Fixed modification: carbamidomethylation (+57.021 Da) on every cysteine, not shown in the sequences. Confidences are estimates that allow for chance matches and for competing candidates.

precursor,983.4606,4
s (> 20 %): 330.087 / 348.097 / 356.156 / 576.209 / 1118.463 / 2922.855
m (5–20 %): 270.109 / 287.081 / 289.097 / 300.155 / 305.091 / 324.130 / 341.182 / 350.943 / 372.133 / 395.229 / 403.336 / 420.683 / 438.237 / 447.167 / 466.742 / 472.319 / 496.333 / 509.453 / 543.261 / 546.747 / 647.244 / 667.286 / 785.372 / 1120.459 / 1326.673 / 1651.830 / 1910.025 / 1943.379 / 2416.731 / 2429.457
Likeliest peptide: [+43.0058]-GSCVEAMKPDPKPDGLSEHYDIHADIAAVCQTFTK
Est. probability: 0.40
Precursor neutral mass: 3929.813 Da
Peaks accounted for:
348.10 → b3
1118.46 → b10
330.09 → b3-18
576.21 → b5
324.13 → internal HAD
395.23 → y3
341.18 → internal KPD
647.24 → b6
438.24 → internal KPDP
447.17 → b4
300.16 → internal VEA
270.11 → internal PDG

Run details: The digestion used trypsin. For these measurements the instrument was Q Exactive and fragmentation was done by HCD.